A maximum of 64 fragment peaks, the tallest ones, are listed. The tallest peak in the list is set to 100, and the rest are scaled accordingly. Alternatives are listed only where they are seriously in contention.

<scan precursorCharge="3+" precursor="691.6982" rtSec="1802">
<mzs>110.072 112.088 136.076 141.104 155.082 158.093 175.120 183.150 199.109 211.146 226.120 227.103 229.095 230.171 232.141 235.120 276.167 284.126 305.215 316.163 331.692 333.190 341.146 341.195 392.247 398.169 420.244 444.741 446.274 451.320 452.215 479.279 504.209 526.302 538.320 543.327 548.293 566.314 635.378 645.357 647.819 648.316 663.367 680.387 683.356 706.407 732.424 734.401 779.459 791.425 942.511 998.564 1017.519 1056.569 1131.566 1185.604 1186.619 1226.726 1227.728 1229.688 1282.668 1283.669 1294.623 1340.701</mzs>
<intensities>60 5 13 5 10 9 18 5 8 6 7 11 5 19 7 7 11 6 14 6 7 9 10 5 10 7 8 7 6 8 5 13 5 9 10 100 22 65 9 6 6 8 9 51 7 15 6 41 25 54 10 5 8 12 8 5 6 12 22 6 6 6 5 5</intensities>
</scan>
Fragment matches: 543.327 -> y5, 566.314 -> b3, 110.072 -> Imm-H, 791.425 -> b6, 680.387 -> y6, 734.401 -> b5, 779.459 -> y7, 175.120 -> y1, 706.407 -> a5, 305.215 -> intact tag, 136.076 -> Imm-Y, 479.279 -> b2, 1056.569 -> y9, 227.103 -> int(PE), 392.247 -> b1, 942.511 -> y8, 341.146 -> int(PEN), 155.082 -> int(GP), 538.320 -> a3, 526.302 -> y5-NH3, 158.093 -> y1-NH3, 663.367 -> b4, 333.190 -> y3, 199.109 -> int(PE-CO), 1131.566 -> b9, 1017.519 -> b8, 235.120 -> int(HP), 331.692 -> y6-H2O++, 232.141 -> y2, 226.120 -> int(PAG), 398.169 -> int(GPEN), 211.146 -> int(PL), 284.126 -> int(GPE), 1283.669 -> y11 isotope, 446.274 -> y4, 645.357 -> b4-H2O, 316.163 -> y3-NH3, 1282.668 -> y11, 1185.604 -> y10, 504.209 -> int(PENY), 183.150 -> int(PL-CO), 112.088 -> Imm-R-NH3, 452.215 -> int(PAGPE), 1294.623 -> b10
First choice: (+304.21)-SSSPAGPENYVHPLTGR [99%]
Chemical formula: C84[13C]7H142N24[15N]2O29; Mass error: +5.6 ppm; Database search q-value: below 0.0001; Taxon: Mus musculus; Precursor neutral mass: 2072.073 Da; Order not shown by the fragments: none

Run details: The origin of the sample is Mus musculus. Conditions of this sample: material: medial prefrontal cortex. Cleavage enzyme: trypsin. Instrument: Orbitrap Fusion Lumos.